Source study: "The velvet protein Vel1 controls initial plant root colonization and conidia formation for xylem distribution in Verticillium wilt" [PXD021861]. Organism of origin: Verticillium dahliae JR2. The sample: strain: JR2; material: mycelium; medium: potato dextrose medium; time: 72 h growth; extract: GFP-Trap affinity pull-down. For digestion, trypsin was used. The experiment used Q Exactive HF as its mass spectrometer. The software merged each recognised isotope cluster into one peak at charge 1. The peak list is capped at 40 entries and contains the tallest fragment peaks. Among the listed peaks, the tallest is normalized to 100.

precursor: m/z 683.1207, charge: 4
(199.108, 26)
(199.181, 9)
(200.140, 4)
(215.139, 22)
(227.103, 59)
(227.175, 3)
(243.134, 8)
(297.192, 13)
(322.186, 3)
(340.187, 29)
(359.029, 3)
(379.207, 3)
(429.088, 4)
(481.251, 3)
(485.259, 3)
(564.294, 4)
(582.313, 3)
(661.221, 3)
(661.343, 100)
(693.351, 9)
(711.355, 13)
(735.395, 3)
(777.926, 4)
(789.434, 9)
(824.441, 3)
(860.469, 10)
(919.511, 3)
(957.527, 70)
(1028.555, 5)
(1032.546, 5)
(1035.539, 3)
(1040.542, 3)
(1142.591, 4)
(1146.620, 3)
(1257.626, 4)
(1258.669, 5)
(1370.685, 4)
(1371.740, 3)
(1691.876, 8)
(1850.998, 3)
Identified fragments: 379.207 -> y3 +FGR | 564.294 -> y5 +NA | 661.343 -> y6 +P | 789.434 -> y7 +K | 860.469 -> y8 +A | 957.527 -> y9 +P | 1028.555 -> y10 +A | 1142.591 -> y11 +N | 1257.626 -> y12 +D | 777.926 -> y15^2+ +AIL | 1691.876 -> y16 +H | 215.139 -> b2 +IT | 199.108 -> internal TP | 199.181 -> internal II-CO | 200.140 -> internal AK | 227.103 -> internal PE | 227.175 -> internal II | 243.134 -> internal EI | 297.192 -> internal PAK | 322.186 -> internal IHA | 340.187 -> internal PEI | 485.259 -> internal EIIE | 582.313 -> internal PEIIE | 711.355 -> internal PEIIEE
Best match: ITPEIIEEIHAILDNAPAKPNAFGR
Est. probability: 0.99
Close rivals: -
Elemental formula: C123H197N33O37
Precursor error: -0.4 ppm
Observed mass: 2728.454 Da